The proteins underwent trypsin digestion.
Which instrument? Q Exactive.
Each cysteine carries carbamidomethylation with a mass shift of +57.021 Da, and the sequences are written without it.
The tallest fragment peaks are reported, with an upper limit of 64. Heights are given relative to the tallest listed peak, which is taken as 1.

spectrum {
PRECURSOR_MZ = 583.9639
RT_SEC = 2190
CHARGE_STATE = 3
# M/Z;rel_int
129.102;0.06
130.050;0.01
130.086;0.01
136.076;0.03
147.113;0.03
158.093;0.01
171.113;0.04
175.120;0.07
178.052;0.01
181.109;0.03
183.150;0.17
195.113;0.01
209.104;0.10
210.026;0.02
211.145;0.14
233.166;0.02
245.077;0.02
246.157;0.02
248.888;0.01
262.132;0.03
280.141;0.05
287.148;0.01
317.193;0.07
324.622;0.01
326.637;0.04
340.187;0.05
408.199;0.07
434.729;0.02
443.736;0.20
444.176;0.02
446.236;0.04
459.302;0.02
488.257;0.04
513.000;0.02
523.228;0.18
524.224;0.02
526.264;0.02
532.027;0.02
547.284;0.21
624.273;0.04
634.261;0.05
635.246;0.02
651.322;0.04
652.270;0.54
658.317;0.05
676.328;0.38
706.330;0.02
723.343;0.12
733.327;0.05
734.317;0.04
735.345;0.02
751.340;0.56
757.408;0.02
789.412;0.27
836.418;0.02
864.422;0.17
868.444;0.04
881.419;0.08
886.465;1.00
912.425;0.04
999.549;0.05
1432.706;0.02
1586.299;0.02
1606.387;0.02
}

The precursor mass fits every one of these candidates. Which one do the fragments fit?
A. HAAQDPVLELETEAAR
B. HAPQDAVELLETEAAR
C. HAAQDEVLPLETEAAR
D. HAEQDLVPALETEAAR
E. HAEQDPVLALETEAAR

The answer is C. b and y ion matches: 11 for A, 8 for B, 18 for C, 8 for D and 8 for E.

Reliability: 99%
Marked peaks: 158.09 = y1-NH3, 175.12 = y1, 181.11 = a2, 183.15 = int(LP-CO), 209.10 = b2, 211.15 = int(LP), 245.08 = int(DE), 246.16 = y2, 262.13 = b3-H2O, 280.14 = b3, 317.19 = y3, 326.64 = b6++, 340.19 = int(PLE), 408.20 = b4, 434.73 = y8-H2O++, 443.74 = y8++, 444.18 = int(AQDE), 446.24 = y4, 523.23 = b5, 547.28 = y5, 624.27 = a6, 634.26 = b6-H2O, 635.25 = b6-NH3, 652.27 = b6, 658.32 = y6-H2O, 676.33 = y6, 723.34 = a7, 733.33 = b7-H2O, 734.32 = b7-NH3, 751.34 = b7, 789.41 = y7, 864.42 = b8, 886.47 = y8, 999.55 = y9